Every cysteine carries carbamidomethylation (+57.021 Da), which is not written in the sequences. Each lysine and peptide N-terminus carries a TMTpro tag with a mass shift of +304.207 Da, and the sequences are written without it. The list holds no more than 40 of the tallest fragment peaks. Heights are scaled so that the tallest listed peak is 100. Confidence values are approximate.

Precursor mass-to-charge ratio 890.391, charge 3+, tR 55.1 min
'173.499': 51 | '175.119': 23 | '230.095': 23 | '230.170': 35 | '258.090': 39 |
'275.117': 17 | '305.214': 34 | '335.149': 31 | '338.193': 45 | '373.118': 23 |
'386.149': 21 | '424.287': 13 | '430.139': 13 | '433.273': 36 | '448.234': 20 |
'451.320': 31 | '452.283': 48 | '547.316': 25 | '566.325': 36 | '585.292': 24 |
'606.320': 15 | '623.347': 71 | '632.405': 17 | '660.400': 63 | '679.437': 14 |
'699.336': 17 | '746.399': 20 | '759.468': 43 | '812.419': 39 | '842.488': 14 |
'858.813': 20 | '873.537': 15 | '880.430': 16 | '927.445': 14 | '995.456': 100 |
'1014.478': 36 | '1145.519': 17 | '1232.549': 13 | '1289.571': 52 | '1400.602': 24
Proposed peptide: FNGPCDPCQGSMSDLNHICR
ID confidence: 0.99
Mods: only the fixed ones | Chemical formula: C102[13C]7H170N32[15N]2O36S4 | Matched intensity: 63% | Cleavages seen: 16 of 19 | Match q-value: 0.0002
Fragment ions:
'173.499': 51 [none] | '175.119': 23 [y1] | '230.095': 23 [internal-PC-CO] | '230.170': 35 [none] | '258.090': 39 [internal-PC] |
'275.117': 17 [none] | '305.214': 34 [intact tag] | '335.149': 31 [y2] | '338.193': 45 [none] | '373.118': 23 [internal-PCD] |
'386.149': 21 [internal-PCQ] | '424.287': 13 [a1] | '430.139': 13 [internal-GPCD] | '433.273': 36 [none] | '448.234': 20 [y3] |
'451.320': 31 [none] | '452.283': 48 [b1] | '547.316': 25 [none] | '566.325': 36 [b2] | '585.292': 24 [y4] |
'606.320': 15 [b3-NH3] | '623.347': 71 [b3] | '632.405': 17 [none] | '660.400': 63 [none] | '679.437': 14 [none] |
'699.336': 17 [y5] | '746.399': 20 [none] | '759.468': 43 [none] | '812.419': 39 [y6] | '842.488': 14 [none] |
'858.813': 20 [none] | '873.537': 15 [none] | '880.430': 16 [b5] | '927.445': 14 [y7] | '995.456': 100 [b6] |
'1014.478': 36 [y8] | '1145.519': 17 [y9] | '1232.549': 13 [y10] | '1289.571': 52 [y11] | '1400.602': 24 [y12-NH3]

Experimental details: The origin of the sample is Rattus norvegicus. Experimental condition: material: whole brain. For digestion, trypsin was used. Spectra were acquired by HCD fragmentation; the instrument was Orbitrap Fusion.